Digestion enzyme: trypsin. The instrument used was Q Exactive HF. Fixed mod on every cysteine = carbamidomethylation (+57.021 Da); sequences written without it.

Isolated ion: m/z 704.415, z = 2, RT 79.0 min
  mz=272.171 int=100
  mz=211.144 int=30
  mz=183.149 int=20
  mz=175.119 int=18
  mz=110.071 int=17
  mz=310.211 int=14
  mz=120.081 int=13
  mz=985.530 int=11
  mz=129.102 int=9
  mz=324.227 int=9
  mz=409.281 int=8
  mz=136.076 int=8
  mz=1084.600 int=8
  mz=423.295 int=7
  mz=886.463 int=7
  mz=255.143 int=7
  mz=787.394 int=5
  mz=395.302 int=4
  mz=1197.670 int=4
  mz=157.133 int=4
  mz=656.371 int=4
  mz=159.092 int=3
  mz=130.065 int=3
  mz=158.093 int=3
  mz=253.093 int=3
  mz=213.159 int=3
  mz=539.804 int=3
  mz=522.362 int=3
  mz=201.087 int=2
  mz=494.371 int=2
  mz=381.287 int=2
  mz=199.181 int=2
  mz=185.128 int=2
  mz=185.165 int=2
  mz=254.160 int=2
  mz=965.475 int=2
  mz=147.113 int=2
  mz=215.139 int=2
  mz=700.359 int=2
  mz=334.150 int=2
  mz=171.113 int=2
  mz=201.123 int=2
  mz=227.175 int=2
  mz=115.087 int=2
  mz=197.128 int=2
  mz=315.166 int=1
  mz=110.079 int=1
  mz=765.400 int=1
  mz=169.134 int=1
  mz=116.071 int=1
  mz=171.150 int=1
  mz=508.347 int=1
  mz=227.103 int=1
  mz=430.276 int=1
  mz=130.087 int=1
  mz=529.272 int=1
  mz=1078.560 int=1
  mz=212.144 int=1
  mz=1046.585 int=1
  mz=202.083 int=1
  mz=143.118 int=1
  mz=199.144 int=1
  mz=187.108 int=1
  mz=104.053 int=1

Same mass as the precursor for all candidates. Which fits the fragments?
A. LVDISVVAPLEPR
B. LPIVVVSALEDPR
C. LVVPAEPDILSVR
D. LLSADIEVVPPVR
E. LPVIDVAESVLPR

Which one? B, LPIVVVSALEDPR. For the b and y ions, the match counts are 3 for A, 12 for B, 3 for C, 2 for D and 7 for E.

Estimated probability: 0.99
Peak assignments: 157.133 [int. AL-CO]; 158.093 [y1-NH3]; 171.150 [int. VV-CO]; 175.119 [y1]; 183.149 [a2]; 185.128 [int. AL]; 185.165 [int. IV-CO]; 187.108 [int. VS]; 199.144 [int. VV]; 211.144 [b2]; 213.159 [int. IV]; 254.160 [y2-H2O]; 255.143 [y2-NH3]; 272.171 [y2]; 310.211 [int. PIV]; 324.227 [b3]; 395.302 [a4]; 409.281 [int. PIVV]; 423.295 [b4]; 494.371 [a5]; 508.347 [int. PIVVV]; 522.362 [b5]; 700.359 [y6]; 787.394 [y7]; 886.463 [y8]; 985.530 [y9]; 1084.600 [y10]; 1197.670 [y11]